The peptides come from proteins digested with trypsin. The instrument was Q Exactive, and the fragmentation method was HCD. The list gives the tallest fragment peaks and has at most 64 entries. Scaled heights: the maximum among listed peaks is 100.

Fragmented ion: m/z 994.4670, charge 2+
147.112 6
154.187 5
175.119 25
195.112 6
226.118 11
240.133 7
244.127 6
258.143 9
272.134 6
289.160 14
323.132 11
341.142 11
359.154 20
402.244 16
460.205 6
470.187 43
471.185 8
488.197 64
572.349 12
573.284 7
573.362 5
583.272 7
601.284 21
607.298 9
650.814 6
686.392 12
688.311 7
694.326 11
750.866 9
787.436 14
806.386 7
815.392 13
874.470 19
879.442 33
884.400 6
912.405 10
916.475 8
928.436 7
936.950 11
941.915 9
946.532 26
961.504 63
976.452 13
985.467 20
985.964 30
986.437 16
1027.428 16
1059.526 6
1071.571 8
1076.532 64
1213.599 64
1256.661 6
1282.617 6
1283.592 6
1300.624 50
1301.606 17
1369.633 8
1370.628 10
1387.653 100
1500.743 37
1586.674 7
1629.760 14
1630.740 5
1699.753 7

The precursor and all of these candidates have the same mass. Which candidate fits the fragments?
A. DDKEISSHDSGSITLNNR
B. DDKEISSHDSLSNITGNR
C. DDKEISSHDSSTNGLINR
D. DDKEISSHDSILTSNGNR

C fits best. How many b and y ions match? 24 for A, 24 for B, 29 for C and 24 for D.

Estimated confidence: 99%
Explained peaks: y1 175.12 | y2 289.16 | y3 402.24 | y5 572.35 | y6 686.39 | y7 787.44 | y8 874.47 | y9 961.50 | y10 1076.53 | y11 1213.60 | y11²⁺ 607.30 | y12 1300.62 | y12²⁺ 650.81 | y13 1387.65 | y13²⁺ 694.33 | y14 1500.74 | y14²⁺ 750.87 | y15 1629.76 | y15²⁺ 815.39 | y16²⁺ 879.44 | y17²⁺ 936.95 | b3 359.15 | b4 488.20 | b5 601.28 | b6 688.31 | b8 912.41 | b9 1027.43 | b15 1586.67 | b16 1699.75 | y2-NH3 272.13 | y12-H2O 1282.62 | y12-NH3 1283.59 | y13-H2O 1369.63 | y13-NH3 1370.63 | y15-H2O²⁺ 806.39 | y17-NH3²⁺ 928.44 | b3-H2O 341.14 | b4-H2O 470.19 | b5-H2O 583.27 | a4 460.21 | a5 573.28 | precursor-H2O²⁺ 985.47 | precursor-NH3²⁺ 985.96 | internal KE-H2O 240.13 | internal DK 244.13 | internal KE 258.14